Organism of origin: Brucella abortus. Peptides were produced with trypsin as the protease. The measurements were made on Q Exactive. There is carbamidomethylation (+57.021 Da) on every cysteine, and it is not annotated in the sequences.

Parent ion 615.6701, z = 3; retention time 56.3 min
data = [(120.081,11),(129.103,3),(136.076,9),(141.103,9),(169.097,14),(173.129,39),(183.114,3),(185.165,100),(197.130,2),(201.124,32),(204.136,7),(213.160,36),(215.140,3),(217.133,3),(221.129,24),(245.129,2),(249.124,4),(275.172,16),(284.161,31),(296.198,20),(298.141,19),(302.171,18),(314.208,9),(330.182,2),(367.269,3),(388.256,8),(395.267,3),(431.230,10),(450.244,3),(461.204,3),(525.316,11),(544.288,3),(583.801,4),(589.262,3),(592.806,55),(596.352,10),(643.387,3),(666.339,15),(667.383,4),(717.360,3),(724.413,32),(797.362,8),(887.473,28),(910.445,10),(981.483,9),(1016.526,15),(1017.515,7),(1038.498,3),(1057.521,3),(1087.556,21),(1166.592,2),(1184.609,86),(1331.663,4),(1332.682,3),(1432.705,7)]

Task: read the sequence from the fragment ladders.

With a charge of 3+, the precursor at m/z 615.6701 amounts to 1843.988 Da as a neutral molecule.

y series, C-terminal end first, starting from the mass of water plus a proton (19.018):
y2 204.136: +185.118 = a gap that fits G + K (order open)
y3 275.172: +71.036 = A
y4 388.256: +113.084 = L/I
y5 525.316: +137.060 = H
y6 596.352: +71.036 = A
y7 667.383: +71.031 = A
y8 724.413: +57.030 = G
y9 887.473: +163.060 = Y
y10 1016.526: +129.053 = E
y11 1087.556: +71.030 = A
y12 1184.609: +97.053 = P
y13 1331.663: +147.054 = F
Last y ion to MH+: 513.33 = a gap (residues unknown)

b ions, from the N-terminus, starting at a proton (1.007):
b2 213.160: +212.153 = a gap that fits L/I + V (order open)
b3 314.208: +101.048 = T

Given the precursor mass, the b ion at 314.208 and the y ion at 1331.663 break bonds that are 200.13 apart: a gap that fits L/I + S, or T + V (order open)

From these steps alone: (212.153 Da)T(200.13 Da)FPAEYGAAHLA(185.118 Da). L = Leu or Ile.

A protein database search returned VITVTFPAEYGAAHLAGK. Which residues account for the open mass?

- VI: calculated 212.152, observed 212.153
- VT: calculated 200.116, observed 200.13
- GK: calculated 185.116, observed 185.118
Calculated mass 1843.983 Da; observed 1843.988 Da.

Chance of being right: 0.99
Annotated peaks: Imm-F (120.081); y1-18 (129.103); Imm-Y (136.076); PA-28 internal (141.103); PA internal (169.097); TV-28 internal (173.129); TV-18 internal (183.114); a2 (185.165); IT-18 internal (197.130); TV internal (201.124); y2 (204.136); b2 (213.160); IT internal (215.140); FP-28 internal (217.133); TF-28 internal (221.129); FP internal (245.129); TF internal (249.124); y3 (275.172); TVT-18 internal (284.161); b3-18 (296.198); PAE internal (298.141); TVT internal (302.171); b3 (314.208); y4 (388.256); b4-18 (395.267); PAEY internal (461.204); y5 (525.316); y11^2 (544.288); y12-18^2 (583.801); PAEYGA internal (589.262); y12^2 (592.806); y6 (596.352); b6-18 (643.387); y13^2 (666.339); y7 (667.383); y8 (724.413); y9 (887.473); y10 (1016.526); y11 (1087.556); y12-18 (1166.592); y12 (1184.609); y13 (1331.663)